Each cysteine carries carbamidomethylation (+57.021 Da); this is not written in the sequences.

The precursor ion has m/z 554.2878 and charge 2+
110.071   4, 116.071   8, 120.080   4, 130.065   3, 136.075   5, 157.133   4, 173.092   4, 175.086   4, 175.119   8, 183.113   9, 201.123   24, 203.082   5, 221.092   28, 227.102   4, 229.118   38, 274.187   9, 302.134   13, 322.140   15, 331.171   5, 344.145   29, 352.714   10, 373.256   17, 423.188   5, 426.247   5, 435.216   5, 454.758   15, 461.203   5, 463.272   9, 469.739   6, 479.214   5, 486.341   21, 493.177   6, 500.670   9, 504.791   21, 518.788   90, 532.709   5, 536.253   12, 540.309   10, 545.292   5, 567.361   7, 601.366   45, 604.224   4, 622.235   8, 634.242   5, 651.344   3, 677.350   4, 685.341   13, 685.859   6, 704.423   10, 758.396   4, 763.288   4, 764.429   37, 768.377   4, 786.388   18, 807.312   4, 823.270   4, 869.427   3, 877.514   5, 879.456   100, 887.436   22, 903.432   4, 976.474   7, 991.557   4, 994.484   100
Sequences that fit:
1. IDDYDIVVR [99%]
Mods: none | Elemental formula: C49H78N12O17 | Calculated mass: 1106.5608 Da | Mass error: +0.2 ppm | Matched intensity: 50% | Backbone bonds with an ion: 8 of 8
Fragment ions:
110.071   4 ?, 116.071   8 ?, 120.080   4 ?, 130.065   3 ?, 136.075   5 imm. Y, 157.133   4 ?, 173.092   4 ?, 175.086   4 ?, 175.119   8 y1, 183.113   9 ?, 201.123   24 a2, 203.082   5 ?, 221.092   28 ?, 227.102   4 ?, 229.118   38 b2, 274.187   9 y2, 302.134   13 ?, 322.140   15 ?, 331.171   5 ?, 344.145   29 b3, 352.714   10 ?, 373.256   17 y3, 423.188   5 ?, 426.247   5 ?, 435.216   5 ?, 454.758   15 ?, 461.203   5 ?, 463.272   9 ?, 469.739   6 ?, 479.214   5 ?, 486.341   21 y4, 493.177   6 ?, 500.670   9 ?, 504.791   21 ?, 518.788   90 ?, 532.709   5 ?, 536.253   12 ?, 540.309   10 ?, 545.292   5 ?, 567.361   7 ?, 601.366   45 y5, 604.224   4 b5-H2O, 622.235   8 b5, 634.242   5 ?, 651.344   3 ?, 677.350   4 ?, 685.341   13 ?, 685.859   6 ?, 704.423   10 ?, 758.396   4 ?, 763.288   4 ?, 764.429   37 y6, 768.377   4 ?, 786.388   18 ?, 807.312   4 ?, 823.270   4 ?, 869.427   3 ?, 877.514   5 ?, 879.456   100 y7, 887.436   22 ?, 903.432   4 ?, 976.474   7 y8-H2O, 991.557   4 ?, 994.484   100 y8

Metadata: Sample details: run type: standard. Fragmentation: HCD. Source: synthetic peptides.